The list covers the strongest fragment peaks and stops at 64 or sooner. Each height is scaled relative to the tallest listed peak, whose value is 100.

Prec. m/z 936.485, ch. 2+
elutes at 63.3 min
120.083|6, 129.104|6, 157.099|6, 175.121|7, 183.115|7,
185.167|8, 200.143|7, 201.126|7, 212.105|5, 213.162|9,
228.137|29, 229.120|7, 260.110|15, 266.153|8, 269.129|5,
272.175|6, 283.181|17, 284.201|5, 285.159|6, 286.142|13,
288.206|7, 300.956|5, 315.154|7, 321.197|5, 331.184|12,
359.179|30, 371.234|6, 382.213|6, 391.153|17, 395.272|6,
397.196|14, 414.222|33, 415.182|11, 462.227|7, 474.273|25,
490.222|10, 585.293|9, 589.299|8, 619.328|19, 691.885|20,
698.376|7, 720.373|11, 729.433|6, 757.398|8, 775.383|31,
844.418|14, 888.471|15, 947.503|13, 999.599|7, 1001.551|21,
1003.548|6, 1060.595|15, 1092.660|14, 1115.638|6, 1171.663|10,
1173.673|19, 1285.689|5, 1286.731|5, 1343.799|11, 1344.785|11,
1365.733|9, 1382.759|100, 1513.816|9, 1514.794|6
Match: VGAMMPNGLLIWDGELR (85%) / anything else (15%)
Mods: none
Monoisotopic mass: 1870.9434 Da
Bonds covered: 12 of 16
Order not fixed by the main ion series: V1-G2, P6-N7, G8-L9, G14-E15
Annotated peaks: y1 at 175.121, y2 at 288.206, y4 at 474.273, y5 at 589.299, y6 at 775.383, y7 at 888.471, y8 at 1001.551, y10 at 1171.663, y12 at 1382.759, y12^2 at 691.885, y13 at 1513.816, y13^2 at 757.398, b2 at 157.099, b3 at 228.137, b4 at 359.179, b5 at 490.222, y12-NH3 at 1365.733, a2 at 129.104, a3 at 200.143, a4 at 331.184, a5 at 462.227, int(PN) at 212.105, int(GAM) at 260.110, int(PNG) at 269.129, int(GLL) at 284.201, int(NGL) at 285.159, int(PNGL) at 382.213, int(GAMM) at 391.153

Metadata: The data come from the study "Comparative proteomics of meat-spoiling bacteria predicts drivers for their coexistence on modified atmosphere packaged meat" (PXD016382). Sample details: material: bacterial cells; medium: meat simulation medium; time: exponential growth phase. The enzyme used for digestion was trypsin. Note that the data were acquired on Q Exactive HF-X with HCD fragmentation.